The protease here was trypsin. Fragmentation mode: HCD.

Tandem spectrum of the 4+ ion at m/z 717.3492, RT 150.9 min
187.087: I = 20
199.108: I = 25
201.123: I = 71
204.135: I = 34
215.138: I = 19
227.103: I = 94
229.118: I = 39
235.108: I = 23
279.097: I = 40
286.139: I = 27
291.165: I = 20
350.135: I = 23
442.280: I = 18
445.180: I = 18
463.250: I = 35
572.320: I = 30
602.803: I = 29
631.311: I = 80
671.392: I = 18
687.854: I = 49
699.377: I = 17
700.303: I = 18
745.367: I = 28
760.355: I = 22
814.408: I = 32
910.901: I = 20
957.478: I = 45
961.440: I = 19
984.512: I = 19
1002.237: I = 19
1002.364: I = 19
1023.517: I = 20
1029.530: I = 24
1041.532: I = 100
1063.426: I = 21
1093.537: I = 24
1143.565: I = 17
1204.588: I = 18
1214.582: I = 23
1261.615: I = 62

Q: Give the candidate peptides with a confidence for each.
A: KSVWAVGGDGWAYDIGYGGLDHVTASGK
Confidence in the match: near certain, 99%
Competing matches: nothing close

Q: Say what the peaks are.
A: y11 (1041.532) | y13++ (631.311) | internal VT (201.123) | y13 (1261.615) | y14++ (687.854) | b10 (957.478) | internal YD (279.097) | internal DI (229.118) | y5 (463.250) | y2 (204.135) | y8 (814.408) | b5 (572.320) | y12++ (602.803) | y15++ (745.367) | internal DIG (286.139) | b2-NH3 (199.108) | internal AYD (350.135) | internal AY (235.108) | b12 (1214.582) | y11-H2O (1023.517) | y3 (291.165) | y10 (984.512) | b19-H2O++ (961.440) | y12 (1204.588) | b6 (671.392) | b11 (1143.565) | y7 (699.377)

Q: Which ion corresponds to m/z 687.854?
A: It is y14++ at m/z 687.854: the last 14 residues (IGYGGLDHVTASGK), charge 2+.

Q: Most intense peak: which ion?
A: At m/z 1041.532: y11, corresponding to the last 11 residues (GGLDHVTASGK), charge 1+.